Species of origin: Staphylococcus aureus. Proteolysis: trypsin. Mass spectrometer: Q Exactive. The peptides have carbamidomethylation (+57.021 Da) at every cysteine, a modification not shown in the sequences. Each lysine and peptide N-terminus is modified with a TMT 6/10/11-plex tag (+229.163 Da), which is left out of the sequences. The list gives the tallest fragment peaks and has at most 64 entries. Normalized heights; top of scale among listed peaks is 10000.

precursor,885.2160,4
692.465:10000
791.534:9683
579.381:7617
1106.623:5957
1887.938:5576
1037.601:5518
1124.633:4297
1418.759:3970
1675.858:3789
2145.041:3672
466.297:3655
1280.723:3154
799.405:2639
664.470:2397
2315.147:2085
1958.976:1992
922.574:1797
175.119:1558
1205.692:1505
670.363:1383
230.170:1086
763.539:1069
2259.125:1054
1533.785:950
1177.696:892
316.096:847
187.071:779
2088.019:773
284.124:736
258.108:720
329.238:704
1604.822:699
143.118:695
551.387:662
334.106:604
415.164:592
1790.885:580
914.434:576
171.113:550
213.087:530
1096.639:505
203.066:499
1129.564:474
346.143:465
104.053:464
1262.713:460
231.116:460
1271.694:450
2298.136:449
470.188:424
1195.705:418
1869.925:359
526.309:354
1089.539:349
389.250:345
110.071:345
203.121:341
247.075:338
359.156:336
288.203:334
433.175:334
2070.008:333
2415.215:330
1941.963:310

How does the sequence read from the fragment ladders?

The uncharged mass of the precursor at m/z 885.2160 (4+) is 3536.835 Da.

y ions, from the C-terminus, starting at water plus a proton (19.018):
y1 175.119: +156.101 = R
y2 288.203: +113.084 = L/I
y3 389.250: +101.047 = T
y4 526.309: +137.059 = H
y6 670.363: +144.054 = a gap, perhaps G + S
y7 799.405: +129.042 = E
y8 914.434: +115.029 = D
y9 1271.694: +357.260 = K(+229.16)
y10 1418.759: +147.065 = F
y11 1533.785: +115.026 = D
y12 1604.822: +71.037 = A
y13 1675.858: +71.036 = A
y14 1790.885: +115.027 = D
y15 1887.938: +97.053 = P
y16 1958.976: +71.038 = A
y17 2088.019: +129.043 = E
y18 2145.041: +57.022 = G
y20 2315.147: +170.106 = a gap, perhaps A + V, or G + L/I
Last y ion to whole peptide (MH+): 1222.70 = residues not identified by this step

b series, N-terminal residue first, counted from a proton (1.007):
b1 329.238: +328.231 = V with the terminal +229.16
b2 466.297: +137.059 = H
b3 579.381: +113.084 = L/I
b4 692.465: +113.084 = L/I
b5 791.534: +99.069 = V
b6 922.574: +131.040 = M
b7 1037.601: +115.027 = D
b8 1124.633: +87.032 = S
b? 1280.723: +156.090 = a gap, perhaps R, or G + V

Across the two ladders, b 1124.633 to the complement of y 2315.147: 99.07 = V
Across the two ladders, b 1280.723 to the complement of y 2315.147: 57.02 = G
Across the two ladders, b 1280.723 to the complement of y 2145.041: 113.09 = L/I

Reading, N- to C-terminus: VHLLVMDSVGLGEAPDAADFKDE<144.054>HTLR (unresolved stretches are given as masses). I and L are not distinguished.

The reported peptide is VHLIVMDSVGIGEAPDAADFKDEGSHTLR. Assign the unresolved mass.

144.054 = GS (calculated 144.053)
The peptide's calculated mass is 3536.834 Da.

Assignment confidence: firm, 99%
Ions assigned: immonium M at 104.053, immonium H at 110.071, int. GI-CO at 143.118, int. GI at 171.113, y1 at 175.119, int. GE at 187.071, int. DS at 203.066, int. VM-CO at 203.121, int. PD at 213.087, whole tag at 230.170, int. VM at 231.116, int. MD at 247.075, int. GEA at 258.108, int. APD at 284.124, y2 at 288.203, int. MDS-H2O at 316.096, b1 at 329.238, int. MDS at 334.106, int. VMD at 346.143, int. DSVG at 359.156, y3 at 389.250, int. VMDS at 433.175, b2 at 466.297, int. PDAAD at 470.188, y4 at 526.309, a3 at 551.387, b3 at 579.381, a4 at 664.470, y6 at 670.363, b4 at 692.465, a5 at 763.539, b5 at 791.534, y7 at 799.405, y8 at 914.434, b6 at 922.574, b7 at 1037.601, a8 at 1096.639, b8-H2O at 1106.623, b8 at 1124.633, y19++ at 1129.564, b9-H2O at 1205.692, b10-H2O at 1262.713, y9 at 1271.694, b10 at 1280.723, y10 at 1418.759, y11 at 1533.785, y12 at 1604.822, y13 at 1675.858, y14 at 1790.885, y15-H2O at 1869.925, y15 at 1887.938, y16-NH3 at 1941.963, y16 at 1958.976, y17-H2O at 2070.008, y17 at 2088.019, y18 at 2145.041, y20-NH3 at 2298.136, y20 at 2315.147